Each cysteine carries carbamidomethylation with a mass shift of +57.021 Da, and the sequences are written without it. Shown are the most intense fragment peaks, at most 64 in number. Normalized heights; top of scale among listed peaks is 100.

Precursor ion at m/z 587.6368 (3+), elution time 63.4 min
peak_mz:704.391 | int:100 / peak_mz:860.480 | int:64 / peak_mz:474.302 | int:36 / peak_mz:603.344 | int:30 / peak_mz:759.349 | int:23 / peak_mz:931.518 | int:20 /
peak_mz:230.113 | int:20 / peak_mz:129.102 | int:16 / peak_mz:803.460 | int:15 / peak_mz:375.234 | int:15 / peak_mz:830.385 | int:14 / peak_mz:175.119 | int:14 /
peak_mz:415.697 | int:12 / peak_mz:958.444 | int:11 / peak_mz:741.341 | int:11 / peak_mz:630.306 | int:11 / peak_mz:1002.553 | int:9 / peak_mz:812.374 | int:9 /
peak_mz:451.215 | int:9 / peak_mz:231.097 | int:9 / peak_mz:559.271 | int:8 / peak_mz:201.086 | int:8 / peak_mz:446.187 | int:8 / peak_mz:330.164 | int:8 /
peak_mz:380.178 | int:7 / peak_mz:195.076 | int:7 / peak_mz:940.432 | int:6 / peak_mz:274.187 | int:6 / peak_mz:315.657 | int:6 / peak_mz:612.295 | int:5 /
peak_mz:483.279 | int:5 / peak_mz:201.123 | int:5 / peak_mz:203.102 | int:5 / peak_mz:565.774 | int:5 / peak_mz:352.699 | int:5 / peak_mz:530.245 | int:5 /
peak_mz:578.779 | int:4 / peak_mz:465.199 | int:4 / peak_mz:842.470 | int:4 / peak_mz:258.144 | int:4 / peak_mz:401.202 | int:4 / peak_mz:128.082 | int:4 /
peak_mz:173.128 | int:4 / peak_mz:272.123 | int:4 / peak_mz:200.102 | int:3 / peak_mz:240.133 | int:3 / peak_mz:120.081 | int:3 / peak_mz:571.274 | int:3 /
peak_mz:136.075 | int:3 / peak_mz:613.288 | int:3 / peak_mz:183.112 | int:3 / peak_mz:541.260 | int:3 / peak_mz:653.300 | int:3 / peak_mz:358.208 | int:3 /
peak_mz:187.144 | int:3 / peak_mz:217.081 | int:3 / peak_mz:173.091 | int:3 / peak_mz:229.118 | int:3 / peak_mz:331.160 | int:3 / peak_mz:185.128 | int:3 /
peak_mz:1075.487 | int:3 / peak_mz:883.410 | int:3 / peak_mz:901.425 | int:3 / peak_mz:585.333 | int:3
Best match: TQTDIAEAAGVTEVTVR
Reliability: 0.99
Mods: none; Elemental formula: C73H125N21O29; Explained intensity: 84%; Protein match: Transcription initiation factor IIB (tfb3, A0A060HQM4); Neutral mass: 1759.889 Da; Order not fixed by the main ion series: T1-Q2
Peak annotations: 173.091 internal AE-CO, 173.128 internal VT-CO, 175.119 y1, 183.112 internal VT-H2O, 185.128 internal IA, 200.102 internal AAG, 201.086 internal AE, 201.123 internal VT, 203.102 internal TE-CO, 217.081 internal TD, 229.118 internal DI, 230.113 b2, 231.097 internal TE, 240.133 internal GVT-H2O, 258.144 internal GVT, 272.123 internal AEA, 274.187 y2, 330.164 internal TDI, 331.160 b3, 352.699 y6(2+), 358.208 y3-NH3, 375.234 y3, 401.202 internal TDIA, 446.187 b4, 474.302 y4, 541.260 b5-H2O, 559.271 b5, 585.333 y5-H2O, 603.344 y5, 612.295 b6-H2O, 630.306 b6, 704.391 y6, 741.341 b7-H2O, 759.349 b7, 803.460 y7, 812.374 b8-H2O, 830.385 b8, 842.470 y8-H2O, 860.480 y8, 883.410 b9-H2O, 901.425 b9, 931.518 y9, 940.432 b10-H2O, 958.444 b10, 1002.553 y10

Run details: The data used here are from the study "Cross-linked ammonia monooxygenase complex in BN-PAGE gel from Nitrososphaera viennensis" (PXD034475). Sample from Nitrososphaera viennensis EN76. Cleaved with trypsin. Fragment spectra were generated by HCD and measured on Q Exactive HF.